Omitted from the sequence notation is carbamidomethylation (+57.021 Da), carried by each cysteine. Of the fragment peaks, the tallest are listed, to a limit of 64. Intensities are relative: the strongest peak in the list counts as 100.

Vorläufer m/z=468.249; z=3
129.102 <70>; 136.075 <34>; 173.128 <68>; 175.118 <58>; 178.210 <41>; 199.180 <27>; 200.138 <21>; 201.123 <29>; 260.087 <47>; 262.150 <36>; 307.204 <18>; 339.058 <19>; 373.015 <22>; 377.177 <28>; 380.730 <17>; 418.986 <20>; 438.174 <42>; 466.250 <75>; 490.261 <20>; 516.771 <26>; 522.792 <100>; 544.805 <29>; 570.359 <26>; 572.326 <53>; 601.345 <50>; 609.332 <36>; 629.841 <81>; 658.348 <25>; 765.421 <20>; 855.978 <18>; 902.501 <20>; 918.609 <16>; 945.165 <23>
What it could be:
  SGDVLGDRVTIDR [firm, 99%]
Mods: none
Chemical formula: C57H99N19O22
Calculated mass: 1401.7212 Da
Intensity explained: 36%
Cleavages seen: 6 of 12
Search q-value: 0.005
From protein: Uncharacterized protein (MSMEI_1224, I7F7Y9)
Order not fixed by the main ion series: G6-D12
Peaks accounted for:
m/z 175.12: y1
m/z 466.25: y8^2
m/z 522.79: y9^2
m/z 572.33: y10^2
m/z 629.84: y11^2
m/z 658.35: y12^2
m/z 260.09: b3

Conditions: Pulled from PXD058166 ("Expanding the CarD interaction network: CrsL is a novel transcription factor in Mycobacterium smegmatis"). The analysed material came from Mycolicibacterium smegmatis. Conditions of this sample: material: cells; genotype: CarD-FLAG; treatment: anhydrotetracycline induction; dose: 1 ng/mL anhydrotetracycline; time: exponential phase (6 h); medium: Middlebrook 7H9 with 0.2% glycerol and 0.05% Tween 80; extract: anti-FLAG immunoprecipitation eluate. Enzyme used for proteolysis: trypsin. Acquisition details: instrument Orbitrap Fusion Lumos, fragmentation HCD.